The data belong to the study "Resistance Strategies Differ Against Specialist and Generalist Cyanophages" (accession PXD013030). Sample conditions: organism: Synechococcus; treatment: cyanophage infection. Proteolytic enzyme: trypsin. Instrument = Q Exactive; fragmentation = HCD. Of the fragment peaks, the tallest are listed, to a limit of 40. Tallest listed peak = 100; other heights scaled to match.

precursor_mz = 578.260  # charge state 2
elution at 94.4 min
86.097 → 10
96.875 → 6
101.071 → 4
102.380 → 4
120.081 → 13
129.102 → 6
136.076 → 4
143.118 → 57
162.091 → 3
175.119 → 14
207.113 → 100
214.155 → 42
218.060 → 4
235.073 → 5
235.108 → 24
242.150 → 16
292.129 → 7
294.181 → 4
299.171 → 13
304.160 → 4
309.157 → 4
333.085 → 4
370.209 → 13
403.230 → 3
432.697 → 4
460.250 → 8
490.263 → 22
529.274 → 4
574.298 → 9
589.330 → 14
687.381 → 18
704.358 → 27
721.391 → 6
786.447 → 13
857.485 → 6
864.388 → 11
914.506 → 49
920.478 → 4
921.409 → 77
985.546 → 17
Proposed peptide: SFGC[+57.0215]DVSVER
Reliability: 0.99
Modifications: carbamidomethylation on C4
Elemental formula: C47H74N14O18S
Theoretical neutral mass: 1154.5026 Da
Cleavages seen: 8 of 9
Precursor neutral mass: 1154.505 Da
Residues the ladder does not order: S1-F2
Fragment ions: {"imm F": 120.081, "y1": 175.119, "a2": 207.113, "internal GC[+57.0215]": 218.060, "b2": 235.108, "b3": 292.129, "y2": 304.160, "internal GC[+57.0215]D": 333.085, "y3": 403.230, "y7(2+)": 432.697, "y4": 490.263, "y5": 589.330, "y6": 704.358, "y7": 864.388, "y8": 921.409}